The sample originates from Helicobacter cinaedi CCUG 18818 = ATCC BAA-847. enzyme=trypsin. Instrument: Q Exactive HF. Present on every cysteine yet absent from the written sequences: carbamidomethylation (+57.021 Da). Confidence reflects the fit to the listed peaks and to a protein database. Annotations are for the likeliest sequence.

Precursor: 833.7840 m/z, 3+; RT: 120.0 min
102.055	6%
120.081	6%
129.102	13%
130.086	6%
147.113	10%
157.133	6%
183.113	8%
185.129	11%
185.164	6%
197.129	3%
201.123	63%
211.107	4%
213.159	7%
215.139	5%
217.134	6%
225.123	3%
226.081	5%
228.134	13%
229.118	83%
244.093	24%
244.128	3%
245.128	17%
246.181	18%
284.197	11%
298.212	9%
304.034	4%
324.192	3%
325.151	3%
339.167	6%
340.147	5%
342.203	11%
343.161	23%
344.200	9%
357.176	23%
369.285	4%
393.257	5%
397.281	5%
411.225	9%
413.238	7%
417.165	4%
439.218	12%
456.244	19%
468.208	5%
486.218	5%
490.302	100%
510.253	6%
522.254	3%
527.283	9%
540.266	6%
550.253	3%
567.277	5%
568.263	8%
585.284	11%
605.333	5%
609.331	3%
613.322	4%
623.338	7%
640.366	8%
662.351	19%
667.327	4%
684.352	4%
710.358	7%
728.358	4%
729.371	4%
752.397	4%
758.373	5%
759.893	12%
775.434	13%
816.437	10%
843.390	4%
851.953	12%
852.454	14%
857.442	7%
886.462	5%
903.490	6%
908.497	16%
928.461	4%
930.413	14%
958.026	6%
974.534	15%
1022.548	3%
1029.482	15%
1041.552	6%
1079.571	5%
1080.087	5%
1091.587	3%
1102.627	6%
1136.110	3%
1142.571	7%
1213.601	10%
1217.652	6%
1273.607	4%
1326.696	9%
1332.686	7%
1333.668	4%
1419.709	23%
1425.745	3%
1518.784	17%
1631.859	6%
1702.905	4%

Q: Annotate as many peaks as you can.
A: y(1) +K (147.113), y(2) +V (246.181), y(3)++ +F (197.129), y(4) +P (490.302), y(5) +D (605.333), y(6) +G (662.351), y(7) +I (775.434), y(8) +Q (903.490), y(9) +A (974.534), y(10) +K (1102.627), y(11) +D (1217.652), y(11)++ (609.331), y(12) +D (1332.686), y(13) +S (1419.709), y(13)++ (710.358), y(14) +V (1518.784), y(14)++ (759.893), y(15) +I (1631.859), y(15)++ (816.437), y(16) +A (1702.905), y(16)++ (851.953), y(17)++ +L (908.497), y(18)++ +V (958.026), y(19)++ +E (1022.548), y(20)++ +N (1079.571), y(21)++ +L (1136.110), b(2) +VE (229.118), b(3) +L (342.203), b(4) +N (456.244), b(5) +E (585.284), b(6) +V (684.352), y(1)-H2O (129.102), y(1)-NH3 (130.086), y(8)-NH3 (886.462), b(2)-H2O (211.107), b(3)-H2O (324.192), b(4)-NH3 (439.218), b(5)-H2O (567.277), b(5)-NH3 (568.263), b(6)-NH3 (667.327), a(2) (201.123), internal LA-CO (157.133), internal LA (185.129), internal VL-CO (185.164), internal VL (213.159), internal PF-CO (217.134), internal NE-H2O (226.081), internal LN (228.134), internal NE (244.093), internal DK (244.128), internal PF (245.128), internal VLA (284.197), internal LAI (298.212), internal NEV-H2O (325.151), internal ELN-H2O (339.167), internal NEV (343.161), internal PFV (344.200), internal ELN (357.176), internal VLAI (397.281), internal EVLA (413.238), internal ELNE (486.218), immonium E (102.055), immonium F (120.081), y(16)++ iso1 (852.454)

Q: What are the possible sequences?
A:
1) VELNEVLAIVSDDKAQIGDPFVK, 99%

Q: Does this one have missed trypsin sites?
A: The missed-cleavage count is 1, with no cut after K14.

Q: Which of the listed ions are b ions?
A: b2, b3, b4, b5 and b6.